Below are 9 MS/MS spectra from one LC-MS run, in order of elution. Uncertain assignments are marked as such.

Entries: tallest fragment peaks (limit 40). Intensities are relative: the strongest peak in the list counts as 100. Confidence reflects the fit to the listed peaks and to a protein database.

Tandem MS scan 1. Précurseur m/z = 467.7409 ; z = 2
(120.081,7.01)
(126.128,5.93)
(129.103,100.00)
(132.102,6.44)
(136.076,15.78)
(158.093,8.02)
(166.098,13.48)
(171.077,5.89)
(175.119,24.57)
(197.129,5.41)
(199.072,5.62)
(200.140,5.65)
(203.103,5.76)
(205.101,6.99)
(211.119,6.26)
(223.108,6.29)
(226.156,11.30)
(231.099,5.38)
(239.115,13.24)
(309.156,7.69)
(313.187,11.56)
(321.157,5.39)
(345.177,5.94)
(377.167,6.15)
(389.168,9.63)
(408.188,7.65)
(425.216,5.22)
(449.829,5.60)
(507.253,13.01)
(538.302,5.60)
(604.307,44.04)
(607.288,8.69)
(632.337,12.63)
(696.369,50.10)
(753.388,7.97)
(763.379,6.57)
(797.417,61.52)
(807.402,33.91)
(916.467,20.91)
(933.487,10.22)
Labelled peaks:
mz,ion
175.119,y1 +R
425.216,y3 +SY
538.302,y4 +I
696.369,y6 +GT
797.417,y7 +T
239.115,b2 +HT
158.093,y1-NH3
321.157,y2-NH3
408.188,y3-NH3
211.119,a2
136.076,Y immonium
Potential peptides:
1) HTGTISYR (highly likely, 95%)

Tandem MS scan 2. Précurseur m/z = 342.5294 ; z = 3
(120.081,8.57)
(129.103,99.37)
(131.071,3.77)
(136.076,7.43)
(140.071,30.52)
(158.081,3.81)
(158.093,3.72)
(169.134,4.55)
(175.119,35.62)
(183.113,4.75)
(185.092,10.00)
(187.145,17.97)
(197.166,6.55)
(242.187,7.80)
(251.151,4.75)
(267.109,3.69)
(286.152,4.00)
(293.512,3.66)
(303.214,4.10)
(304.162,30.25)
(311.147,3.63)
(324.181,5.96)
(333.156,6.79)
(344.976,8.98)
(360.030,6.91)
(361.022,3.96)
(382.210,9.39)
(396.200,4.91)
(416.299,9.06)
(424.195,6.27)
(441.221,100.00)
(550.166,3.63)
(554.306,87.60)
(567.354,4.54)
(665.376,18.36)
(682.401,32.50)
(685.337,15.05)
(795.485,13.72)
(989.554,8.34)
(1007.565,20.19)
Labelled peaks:
mz,ion
175.119,y1 +R
304.162,y2 +E
441.221,y3 +H
554.306,y4 +I
682.401,y5 +K
795.485,y6 +L
158.093,y1-NH3
286.152,y2-H2O
424.195,y3-NH3
665.376,y5-NH3
567.354,b5-H2O
242.187,LK internal
251.151,IH internal
267.109,HE internal
Potential peptides:
1) ETLKIHER (almost certain, 99%)

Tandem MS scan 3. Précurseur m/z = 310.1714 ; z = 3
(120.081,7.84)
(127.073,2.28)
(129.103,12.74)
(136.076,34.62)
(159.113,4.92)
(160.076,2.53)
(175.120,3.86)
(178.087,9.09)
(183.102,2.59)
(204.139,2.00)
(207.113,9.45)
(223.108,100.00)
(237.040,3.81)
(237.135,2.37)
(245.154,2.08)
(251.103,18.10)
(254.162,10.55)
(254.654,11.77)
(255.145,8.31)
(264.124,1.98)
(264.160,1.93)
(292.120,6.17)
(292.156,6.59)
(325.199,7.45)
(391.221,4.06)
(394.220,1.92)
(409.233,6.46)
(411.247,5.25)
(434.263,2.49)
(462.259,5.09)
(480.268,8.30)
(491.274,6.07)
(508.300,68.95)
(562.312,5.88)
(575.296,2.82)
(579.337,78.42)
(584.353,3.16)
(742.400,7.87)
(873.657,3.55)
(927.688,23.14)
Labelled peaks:
mz,ion
255.145,y2 +HV
411.247,y3 +R
508.300,y4 +P
254.654,y4²⁺
579.337,y5 +A
742.400,y6 +Y
237.135,y2-H2O
394.220,y3-NH3
491.274,y4-NH3
562.312,y5-NH3
159.113,a2
223.108,SY-CO internal
251.103,SY internal
254.162,PR internal
325.199,APR internal
391.221,PRH internal
462.259,APRH internal
136.076,Y immonium
Potential peptides:
1) VSYAPRHV (almost certain, 98%)

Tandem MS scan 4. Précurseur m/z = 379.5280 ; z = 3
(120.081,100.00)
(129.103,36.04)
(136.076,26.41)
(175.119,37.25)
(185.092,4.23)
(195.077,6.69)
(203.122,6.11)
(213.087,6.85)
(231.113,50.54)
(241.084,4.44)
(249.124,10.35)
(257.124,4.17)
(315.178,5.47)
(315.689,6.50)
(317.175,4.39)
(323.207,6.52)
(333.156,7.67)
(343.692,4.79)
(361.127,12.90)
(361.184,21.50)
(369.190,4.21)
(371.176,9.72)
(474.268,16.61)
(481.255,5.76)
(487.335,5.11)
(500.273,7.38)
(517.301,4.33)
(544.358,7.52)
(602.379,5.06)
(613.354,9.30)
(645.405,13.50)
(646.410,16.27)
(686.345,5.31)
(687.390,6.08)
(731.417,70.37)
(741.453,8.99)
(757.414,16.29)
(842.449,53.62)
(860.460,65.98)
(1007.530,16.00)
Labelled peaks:
mz,ion
175.119,y1 +R
361.184,y3 +GE
474.268,y4 +I
315.689,y5²⁺ +R
731.417,y6 +T
860.460,y7 +E
1007.530,y8 +F
842.449,y7-H2O
249.124,a2
120.081,F immonium
Potential peptides:
1) EFETRIGER (almost certain, 99%)

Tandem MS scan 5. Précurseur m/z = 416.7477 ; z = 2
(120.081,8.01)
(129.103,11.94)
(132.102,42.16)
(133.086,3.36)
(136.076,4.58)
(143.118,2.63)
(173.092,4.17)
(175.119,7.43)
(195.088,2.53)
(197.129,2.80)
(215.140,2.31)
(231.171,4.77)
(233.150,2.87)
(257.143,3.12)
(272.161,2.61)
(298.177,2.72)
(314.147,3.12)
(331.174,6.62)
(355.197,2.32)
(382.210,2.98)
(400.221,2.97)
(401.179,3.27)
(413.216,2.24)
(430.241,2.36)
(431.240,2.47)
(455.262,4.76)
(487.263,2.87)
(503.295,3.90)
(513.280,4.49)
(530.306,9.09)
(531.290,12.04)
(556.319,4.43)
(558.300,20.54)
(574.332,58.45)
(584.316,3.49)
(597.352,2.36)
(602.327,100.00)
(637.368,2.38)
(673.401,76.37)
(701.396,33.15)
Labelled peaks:
mz,ion
132.102,y1 +I
231.171,y2 +V
331.174,b3 +SSR
430.241,b4 +V
531.290,b5 +T
602.327,b6 +A
701.396,b7 +V
314.147,b3-NH3
413.216,b4-NH3
513.280,b5-H2O
257.143,b5-H2O²⁺
584.316,b6-H2O
503.295,a5
574.332,a6
673.401,a7
173.092,TA internal
272.161,VTA internal
Potential peptides:
1) SSRVTAVI (highly likely, 90%)

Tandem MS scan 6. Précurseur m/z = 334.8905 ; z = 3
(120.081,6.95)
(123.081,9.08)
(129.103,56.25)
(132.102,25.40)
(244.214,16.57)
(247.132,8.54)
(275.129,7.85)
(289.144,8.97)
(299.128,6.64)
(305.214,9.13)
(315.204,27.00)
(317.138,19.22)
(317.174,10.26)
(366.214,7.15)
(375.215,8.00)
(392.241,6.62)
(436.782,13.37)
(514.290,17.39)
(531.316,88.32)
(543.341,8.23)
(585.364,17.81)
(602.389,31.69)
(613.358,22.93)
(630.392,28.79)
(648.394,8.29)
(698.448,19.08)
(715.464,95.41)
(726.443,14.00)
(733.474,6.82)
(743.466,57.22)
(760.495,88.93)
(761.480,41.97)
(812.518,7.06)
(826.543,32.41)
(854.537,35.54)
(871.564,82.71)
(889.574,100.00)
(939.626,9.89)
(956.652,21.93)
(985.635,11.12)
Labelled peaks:
mz,ion
132.102,y1 +I
375.215,b3 +RFA
531.316,b4 +R
743.466,b6 +VL
871.564,b7 +K
514.290,b4-NH3
613.358,b5-NH3
726.443,b6-NH3
854.537,b7-NH3
120.081,F immonium
Potential peptides:
1) RFARVLKI (highly likely, 95%)

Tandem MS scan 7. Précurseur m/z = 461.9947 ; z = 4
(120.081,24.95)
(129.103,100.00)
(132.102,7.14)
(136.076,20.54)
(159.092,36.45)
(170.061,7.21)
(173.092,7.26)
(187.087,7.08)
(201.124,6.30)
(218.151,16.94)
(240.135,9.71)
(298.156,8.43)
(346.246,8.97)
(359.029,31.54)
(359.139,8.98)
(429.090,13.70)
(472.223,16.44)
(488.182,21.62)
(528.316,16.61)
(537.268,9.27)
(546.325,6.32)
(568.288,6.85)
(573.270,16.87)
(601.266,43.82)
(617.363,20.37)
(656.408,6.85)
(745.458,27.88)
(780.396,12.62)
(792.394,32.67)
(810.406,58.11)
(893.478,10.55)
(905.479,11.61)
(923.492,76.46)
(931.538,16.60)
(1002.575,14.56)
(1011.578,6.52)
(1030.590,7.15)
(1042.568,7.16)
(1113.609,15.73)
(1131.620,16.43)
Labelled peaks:
mz,ion
218.151,y2 +KA
346.246,y3 +K
546.325,y5 +AE
617.363,y6 +A
745.458,y7 +K
931.538,y8 +W
1002.575,y9 +A
1131.620,y10 +E
472.223,b4
601.266,b5 +E
201.124,y2-NH3
528.316,y5-H2O
1113.609,y10-H2O
537.268,b5-CH4SO
573.270,a5
359.139,PM[Oxidation]N internal
488.182,PM[Oxidation]NE internal
159.092,W immonium
Potential peptides:
1) LPM[Oxidation]NEIEAWKAAEKKA (almost certain, 99%)

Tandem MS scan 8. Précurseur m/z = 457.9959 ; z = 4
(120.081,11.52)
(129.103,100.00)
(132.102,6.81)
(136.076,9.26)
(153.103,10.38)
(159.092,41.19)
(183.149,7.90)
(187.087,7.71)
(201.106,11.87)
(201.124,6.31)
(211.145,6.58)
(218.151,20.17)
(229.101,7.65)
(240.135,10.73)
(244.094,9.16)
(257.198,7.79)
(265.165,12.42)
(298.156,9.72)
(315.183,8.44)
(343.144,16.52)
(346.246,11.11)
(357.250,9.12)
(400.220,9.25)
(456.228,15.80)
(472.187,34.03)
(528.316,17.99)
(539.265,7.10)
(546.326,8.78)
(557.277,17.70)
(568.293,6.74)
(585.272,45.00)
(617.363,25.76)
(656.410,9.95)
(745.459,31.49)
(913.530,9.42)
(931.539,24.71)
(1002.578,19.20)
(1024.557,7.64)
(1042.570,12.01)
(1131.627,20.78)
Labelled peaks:
mz,ion
218.151,y2 +KA
346.246,y3 +K
546.326,y5 +AE
617.363,y6 +A
745.459,y7 +K
931.539,y8 +W
1002.578,y9 +A
1131.627,y10 +E
211.145,b2 +LP
456.228,b4 +MN
585.272,b5 +E
201.124,y2-NH3
528.316,y5-H2O
913.530,y8-H2O
183.149,a2
557.277,a5
201.106,PM-CO internal
229.101,PM internal
244.094,NE internal
257.198,KK internal
315.183,WK internal
343.144,PMN internal
400.220,KAAE internal
472.187,PMNE internal
159.092,W immonium
Potential peptides:
1) LPMNEIEAWKAAEKKA (almost certain, 99%)

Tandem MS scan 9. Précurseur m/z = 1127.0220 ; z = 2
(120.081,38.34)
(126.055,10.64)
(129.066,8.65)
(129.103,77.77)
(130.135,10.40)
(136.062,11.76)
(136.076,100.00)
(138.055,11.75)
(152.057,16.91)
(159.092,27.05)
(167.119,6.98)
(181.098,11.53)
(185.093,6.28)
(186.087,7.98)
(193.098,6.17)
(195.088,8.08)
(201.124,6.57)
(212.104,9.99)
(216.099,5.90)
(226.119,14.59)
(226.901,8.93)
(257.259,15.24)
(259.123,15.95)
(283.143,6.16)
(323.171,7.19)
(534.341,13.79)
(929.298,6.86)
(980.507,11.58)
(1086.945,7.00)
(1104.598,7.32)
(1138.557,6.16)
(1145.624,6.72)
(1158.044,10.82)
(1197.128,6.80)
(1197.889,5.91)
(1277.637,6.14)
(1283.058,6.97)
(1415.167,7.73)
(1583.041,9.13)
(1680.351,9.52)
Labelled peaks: none
Potential peptides: no peptide assigned

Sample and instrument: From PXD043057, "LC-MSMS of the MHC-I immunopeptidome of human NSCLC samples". Taxonomy: Homo sapiens. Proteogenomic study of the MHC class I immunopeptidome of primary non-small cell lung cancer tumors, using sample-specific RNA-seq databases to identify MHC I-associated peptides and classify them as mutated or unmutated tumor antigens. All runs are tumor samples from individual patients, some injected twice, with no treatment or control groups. Sample conditions: material: lung tumor tissue; clinical group: non-small cell lung carcinoma; extract: MHC class I immunoprecipitation (W6/32), eluted peptides. The samples were not digested with a protease. MS/MS acquired on orbitrap.